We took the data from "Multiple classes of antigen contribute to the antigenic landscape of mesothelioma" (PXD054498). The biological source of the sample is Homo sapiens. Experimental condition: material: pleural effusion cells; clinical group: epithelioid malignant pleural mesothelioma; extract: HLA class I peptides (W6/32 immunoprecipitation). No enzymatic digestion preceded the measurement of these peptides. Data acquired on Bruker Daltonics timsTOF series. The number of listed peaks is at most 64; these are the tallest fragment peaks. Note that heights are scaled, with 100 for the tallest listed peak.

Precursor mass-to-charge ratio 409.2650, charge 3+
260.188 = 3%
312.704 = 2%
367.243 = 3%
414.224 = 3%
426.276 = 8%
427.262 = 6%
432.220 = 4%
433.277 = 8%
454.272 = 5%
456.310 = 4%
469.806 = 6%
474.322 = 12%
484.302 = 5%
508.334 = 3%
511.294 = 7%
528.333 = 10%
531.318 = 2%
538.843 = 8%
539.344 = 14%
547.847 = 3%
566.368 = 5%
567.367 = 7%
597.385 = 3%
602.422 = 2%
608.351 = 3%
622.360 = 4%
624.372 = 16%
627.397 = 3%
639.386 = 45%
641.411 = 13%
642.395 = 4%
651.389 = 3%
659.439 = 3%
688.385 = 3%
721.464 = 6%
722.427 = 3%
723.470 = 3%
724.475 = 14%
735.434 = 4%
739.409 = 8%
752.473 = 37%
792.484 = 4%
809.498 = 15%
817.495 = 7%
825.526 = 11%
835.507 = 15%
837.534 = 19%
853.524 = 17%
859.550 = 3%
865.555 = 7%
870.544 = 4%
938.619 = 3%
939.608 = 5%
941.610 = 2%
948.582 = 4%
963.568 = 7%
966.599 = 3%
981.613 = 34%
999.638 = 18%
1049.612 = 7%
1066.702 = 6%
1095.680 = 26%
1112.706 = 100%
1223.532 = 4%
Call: LPRSLGKLTKL (0.99)
Elemental formula: C56H104N16O14
Precursor mass error: -15.2 ppm
Bonds covered: 10 of 10
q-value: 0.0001
Protein: Protein scribble homolog (SCRIB, Q14160)
Position in protein: 304-314
Protein's organism: Homo sapiens
Residues the ladder does not order: none
Peak labels: [(1112.706, "y10"), (639.386, "PRSLGK internal"), (752.473, "b7"), (1095.680, "y10-NH3"), (624.372, "b6"), (724.475, "a7"), (539.344, "b10-NH3^2+"), (641.411, "y6-H2O"), (474.322, "y4"), (433.277, "b8^2+"), (426.276, "a4"), (538.843, "b10-H2O^2+"), (567.367, "b5"), (511.294, "PRSLG internal"), (865.555, "b8"), (454.272, "b4"), (948.582, "b9-H2O"), (456.310, "y4-H2O"), (642.395, "y6-NH3"), (735.434, "b7-NH3"), (966.599, "b9"), (508.334, "y9^2+"), (659.439, "y6"), (547.847, "b10^2+"), (859.550, "y8"), (260.188, "y2"), (938.619, "a9"), (367.243, "b3"), (602.422, "y5")]